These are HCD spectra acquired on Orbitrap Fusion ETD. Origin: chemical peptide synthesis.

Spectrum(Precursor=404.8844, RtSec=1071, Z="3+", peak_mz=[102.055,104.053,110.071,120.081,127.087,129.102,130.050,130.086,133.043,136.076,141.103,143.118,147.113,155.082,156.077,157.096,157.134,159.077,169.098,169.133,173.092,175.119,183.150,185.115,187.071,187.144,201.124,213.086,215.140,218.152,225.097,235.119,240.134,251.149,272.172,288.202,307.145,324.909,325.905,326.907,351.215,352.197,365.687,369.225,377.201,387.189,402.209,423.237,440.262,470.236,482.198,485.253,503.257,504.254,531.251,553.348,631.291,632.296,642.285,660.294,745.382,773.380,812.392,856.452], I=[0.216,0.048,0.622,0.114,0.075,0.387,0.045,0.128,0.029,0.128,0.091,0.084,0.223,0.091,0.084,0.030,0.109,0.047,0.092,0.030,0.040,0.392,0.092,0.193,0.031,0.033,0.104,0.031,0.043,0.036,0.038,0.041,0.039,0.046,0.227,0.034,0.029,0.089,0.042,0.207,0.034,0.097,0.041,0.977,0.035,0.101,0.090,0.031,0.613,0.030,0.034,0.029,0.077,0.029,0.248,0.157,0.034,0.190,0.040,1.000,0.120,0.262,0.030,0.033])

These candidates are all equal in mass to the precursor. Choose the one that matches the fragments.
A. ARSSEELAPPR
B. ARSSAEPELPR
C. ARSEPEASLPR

Candidate A: ARSSEELAPPR. The matched b and y ions number 11 for A, 3 for B and 2 for C.

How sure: confident
Assigned peaks:
imm. E 102.055
AP-CO internal 141.103
AP internal 169.098
y1 175.119
y3++ 185.115
y2 272.172
y3-H2O 351.215
y3-NH3 352.197
y3 369.225
b7++ 387.189
b4 402.209
y4-NH3 423.237
y4 440.262
a5 503.257
a5 13C 504.254
b5 531.251
y5 553.348
a6 632.296
b6-H2O 642.285
b6 660.294
a7 745.382
b7 773.380